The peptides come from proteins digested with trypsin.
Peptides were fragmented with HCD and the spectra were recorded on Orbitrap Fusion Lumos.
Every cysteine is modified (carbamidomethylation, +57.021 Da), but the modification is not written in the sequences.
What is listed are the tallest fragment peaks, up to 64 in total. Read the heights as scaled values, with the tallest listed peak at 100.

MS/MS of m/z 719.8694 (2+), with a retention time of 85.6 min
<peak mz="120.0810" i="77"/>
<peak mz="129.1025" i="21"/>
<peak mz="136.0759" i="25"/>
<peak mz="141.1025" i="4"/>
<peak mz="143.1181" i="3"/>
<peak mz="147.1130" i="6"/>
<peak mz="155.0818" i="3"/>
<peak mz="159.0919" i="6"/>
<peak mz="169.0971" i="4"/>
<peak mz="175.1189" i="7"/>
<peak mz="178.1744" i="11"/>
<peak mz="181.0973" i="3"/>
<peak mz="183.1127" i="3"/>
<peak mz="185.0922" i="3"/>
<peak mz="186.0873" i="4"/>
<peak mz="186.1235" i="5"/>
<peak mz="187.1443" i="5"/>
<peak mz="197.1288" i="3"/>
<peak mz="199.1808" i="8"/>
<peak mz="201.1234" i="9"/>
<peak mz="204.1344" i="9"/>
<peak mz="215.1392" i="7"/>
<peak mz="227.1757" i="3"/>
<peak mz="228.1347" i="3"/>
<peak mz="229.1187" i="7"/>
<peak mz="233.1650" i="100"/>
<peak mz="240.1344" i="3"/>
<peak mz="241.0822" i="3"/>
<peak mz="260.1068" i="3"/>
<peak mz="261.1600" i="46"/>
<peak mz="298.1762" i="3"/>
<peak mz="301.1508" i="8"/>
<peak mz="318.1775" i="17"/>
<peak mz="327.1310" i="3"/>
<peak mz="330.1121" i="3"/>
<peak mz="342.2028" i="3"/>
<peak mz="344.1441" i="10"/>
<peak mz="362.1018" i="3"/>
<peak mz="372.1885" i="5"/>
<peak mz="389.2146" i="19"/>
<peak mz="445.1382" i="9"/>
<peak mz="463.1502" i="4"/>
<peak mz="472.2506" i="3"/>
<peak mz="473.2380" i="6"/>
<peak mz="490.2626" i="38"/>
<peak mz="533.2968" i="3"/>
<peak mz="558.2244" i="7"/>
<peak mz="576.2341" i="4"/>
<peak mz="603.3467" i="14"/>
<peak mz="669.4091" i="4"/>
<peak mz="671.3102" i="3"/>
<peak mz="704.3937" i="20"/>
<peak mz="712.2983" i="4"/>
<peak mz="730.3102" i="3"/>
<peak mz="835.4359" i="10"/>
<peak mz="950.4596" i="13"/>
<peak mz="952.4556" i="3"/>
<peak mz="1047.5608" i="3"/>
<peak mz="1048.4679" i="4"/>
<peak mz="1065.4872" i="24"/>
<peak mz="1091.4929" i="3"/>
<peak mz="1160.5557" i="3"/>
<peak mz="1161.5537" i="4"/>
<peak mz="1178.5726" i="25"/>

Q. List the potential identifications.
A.
1. FLLDDMTITANGK (secure, 99%)

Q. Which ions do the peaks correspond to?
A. 120.0810 imm F, 129.1025 y1-H2O, 147.1130 y1, 186.0873 int. AN, 186.1235 y2-H2O, 187.1443 int. TI-CO, 197.1288 int. TI-H2O, 199.1808 int. LL-CO, 201.1234 int. LD-CO, 204.1344 y2, 215.1392 int. TI, 227.1757 int. LL, 229.1187 int. LD, 233.1650 a2, 261.1600 b2, 301.1508 y3-NH3, 318.1775 y3, 342.2028 int. LLD, 344.1441 int. LDD, 362.1018 int. DDM, 372.1885 y4-NH3, 389.2146 y4, 463.1502 int. DDMT, 472.2506 y5-H2O, 473.2380 y5-NH3, 490.2626 y5, 603.3467 y6, 704.3937 y7, 835.4359 y8, 950.4596 y9, 1048.4679 y10-NH3, 1065.4872 y10, 1160.5557 y11-H2O, 1161.5537 y11-NH3, 1178.5726 y11

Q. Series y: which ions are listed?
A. y1, y2, y3, y4, y5, y6, y7, y8, y9, y10 and y11.

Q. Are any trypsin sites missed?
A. No.

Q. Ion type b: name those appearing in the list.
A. b2.

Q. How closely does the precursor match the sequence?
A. The calculated value is m/z 719.8660, and the resulting error is +4.8 ppm.